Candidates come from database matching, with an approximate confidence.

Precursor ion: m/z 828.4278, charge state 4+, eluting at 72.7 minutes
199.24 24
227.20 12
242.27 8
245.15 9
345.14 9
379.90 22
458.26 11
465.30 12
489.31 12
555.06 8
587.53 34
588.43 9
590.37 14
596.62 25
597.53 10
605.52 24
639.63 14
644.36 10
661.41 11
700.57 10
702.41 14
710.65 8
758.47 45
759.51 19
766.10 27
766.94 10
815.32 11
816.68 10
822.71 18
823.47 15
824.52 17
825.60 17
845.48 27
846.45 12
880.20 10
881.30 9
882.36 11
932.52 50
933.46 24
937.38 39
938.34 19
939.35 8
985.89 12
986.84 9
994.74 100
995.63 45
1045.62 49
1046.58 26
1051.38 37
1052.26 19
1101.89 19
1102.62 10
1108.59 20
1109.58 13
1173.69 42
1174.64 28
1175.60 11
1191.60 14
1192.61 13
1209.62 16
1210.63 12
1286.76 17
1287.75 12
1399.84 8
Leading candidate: IITHPNFN[Deamidated]GNTLDNDIMLIKLSSPATLNSR, 0.75; IITHPN[Deamidated]FNGNTLDNDIMLIKLSSPATLNSR, 0.10
The doubt is over which residue is modified.
From protein: Trypsin (P00761); Protein positions: 78-107; Neutral mass: 3309.682 Da
Assigned peaks under the best match: 994.74: y(18)²⁺ | 932.52: y(9) | 1045.62: y(10) | 758.47: y(7) | 1173.69: y(11) | 937.38: y(17)²⁺ | 1051.38: y(19)²⁺ | 587.53: y(11)²⁺ | 1174.64: y(11)+i | 766.10: y(14)²⁺ | 845.48: y(8) | 1046.58: y(10)+i | 933.46: y(9)+i | 199.24: a(2) | 379.90: y(7)²⁺ | 759.51: y(7)+i | 1101.89: y(20)²⁺ | 822.71: y(15)²⁺ | 1286.76: y(12) | 590.37: y(5) | 227.20: b(2) | 489.31: y(4) | 846.45: y(8)+i | 465.30: b(4) | 1287.75: y(12)+i | 661.41: y(6) | 644.36: y(6)-NH3 or y(12)²⁺ | 700.57: y(13)²⁺ | 880.20: y(16)²⁺ | 245.15: y(2)-NH3 or y(4)²⁺ | 1399.84: y(13)

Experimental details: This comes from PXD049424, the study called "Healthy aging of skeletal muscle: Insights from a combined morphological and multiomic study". The sample material stems from Homo sapiens. Experimental condition: material: skeletal muscle biopsy; clinical group: healthy (no neuromuscular disorder); extract: whole tissue protein lysate, tryptic digest. Proteolysis: trypsin. The measurements used Orbitrap Fusion Lumos as the mass spectrometer and HCD for fragmentation. Fragment masses are of low resolution, good to about 0.5 m/z.